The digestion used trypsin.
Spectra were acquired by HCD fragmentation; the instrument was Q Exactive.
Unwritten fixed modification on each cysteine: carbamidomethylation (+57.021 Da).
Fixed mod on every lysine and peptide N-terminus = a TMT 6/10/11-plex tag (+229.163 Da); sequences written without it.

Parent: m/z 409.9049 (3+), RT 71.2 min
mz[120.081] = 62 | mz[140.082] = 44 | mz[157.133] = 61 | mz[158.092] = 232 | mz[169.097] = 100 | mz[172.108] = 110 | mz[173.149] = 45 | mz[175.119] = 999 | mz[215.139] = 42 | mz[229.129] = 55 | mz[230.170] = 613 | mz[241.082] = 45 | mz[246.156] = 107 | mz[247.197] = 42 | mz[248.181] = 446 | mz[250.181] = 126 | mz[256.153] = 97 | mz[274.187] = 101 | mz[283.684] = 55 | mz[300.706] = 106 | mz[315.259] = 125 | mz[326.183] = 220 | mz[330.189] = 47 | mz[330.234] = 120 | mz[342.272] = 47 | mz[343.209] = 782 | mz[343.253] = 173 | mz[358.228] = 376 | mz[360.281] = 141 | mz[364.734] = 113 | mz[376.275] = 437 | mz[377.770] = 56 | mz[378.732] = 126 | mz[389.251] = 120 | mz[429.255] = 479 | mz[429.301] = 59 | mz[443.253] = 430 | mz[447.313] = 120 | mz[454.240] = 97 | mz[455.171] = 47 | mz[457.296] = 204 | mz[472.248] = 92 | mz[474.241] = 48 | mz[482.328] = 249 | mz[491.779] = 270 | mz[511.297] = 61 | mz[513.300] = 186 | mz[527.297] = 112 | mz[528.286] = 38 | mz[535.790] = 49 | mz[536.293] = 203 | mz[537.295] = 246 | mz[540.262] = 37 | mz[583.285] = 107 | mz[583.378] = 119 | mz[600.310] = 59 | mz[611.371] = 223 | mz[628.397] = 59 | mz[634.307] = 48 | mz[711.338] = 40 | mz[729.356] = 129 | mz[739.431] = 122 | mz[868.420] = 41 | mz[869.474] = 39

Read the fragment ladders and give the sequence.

The precursor's neutral mass is 1226.693 Da, given m/z 409.9049 and charge 3+.

y ladder, starting at 19.018 for water plus a proton, read from the C-terminus:
y1 175.119: +156.101 = R
y2 246.156: +71.037 = A
y3 343.209: +97.053 = P
y4 472.248: +129.039 = E
y5 600.310: +128.062 = Q
y6 729.356: +129.046 = E
Difference between MH+ and the last y ion: 498.34 = a gap, perhaps L/I + R, after taking off the terminal +229.16

b series | from N-terminus | start H+ (1.007):
b1 343.253: +342.246 = L/I with the terminal +229.16
b3 628.397: +285.144 = a gap, perhaps E + R, or V + W

b 343.253 plus y 729.356 differs from the neutral mass plus two protons by 156.10 = R

The sequence assigned to this spectrum is IREQEPAR, and its computed mass is 1226.693 Da. The ladders do not distinguish L from I.

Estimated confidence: 99%
Ion assignments: y1 175.119, y3 343.209, tag ion 230.170, b5^2+ 443.253, b6^2+ 491.779, b2-NH3 482.328, y1-NH3 158.092, b3-NH3 611.371, y3-NH3 326.183, b1 343.253, y6 729.356, b2^2+ 250.181, b4^2+ 378.732, a1 315.259, b4-NH3 739.431, b7^2+ 527.297, y3^2+ 172.108, y2 246.156, y5-NH3 583.285, internal-PA 169.097, y4-H2O 454.240, y4 472.248, y5 600.310, b3 628.397, y2-NH3 229.129, y7-NH3 868.420, y6-H2O 711.338